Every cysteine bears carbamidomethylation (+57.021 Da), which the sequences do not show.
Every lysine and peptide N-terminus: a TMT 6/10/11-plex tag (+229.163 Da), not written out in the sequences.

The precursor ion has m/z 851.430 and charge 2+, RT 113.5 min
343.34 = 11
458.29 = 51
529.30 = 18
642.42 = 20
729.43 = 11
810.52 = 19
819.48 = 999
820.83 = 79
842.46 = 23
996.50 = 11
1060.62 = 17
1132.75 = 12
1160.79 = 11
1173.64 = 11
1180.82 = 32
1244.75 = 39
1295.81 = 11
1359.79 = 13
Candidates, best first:
1. LDALSSMGGVM[Oxidation]GYR (fair)
2. LDALSSM[Oxidation]GGVMGYR (speculative)
The doubt is over which residue is modified.
From protein: NAD(P) transhydrogenase, mitochondrial (PAPYR_8461, B0F474)
Location: 668-681
Neutral mass: 1700.845 Da
Fragment annotation under the best match: 1244.75 -> y12, 343.34 -> b1, 458.29 -> b2, 1160.79 -> b10, 842.46 -> precursor-H2O 2+

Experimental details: The sample was prepared from Paratrimastix pyriformis. Recorded for this sample: material: cells; tmt channels: differential centrifugation subcellular fractions (LOPIT). The sample was digested using trypsin. The mass spectrometer used was Orbitrap Fusion, with CID as the fragmentation method. The fragment scans are low resolution (about ±0.5 m/z).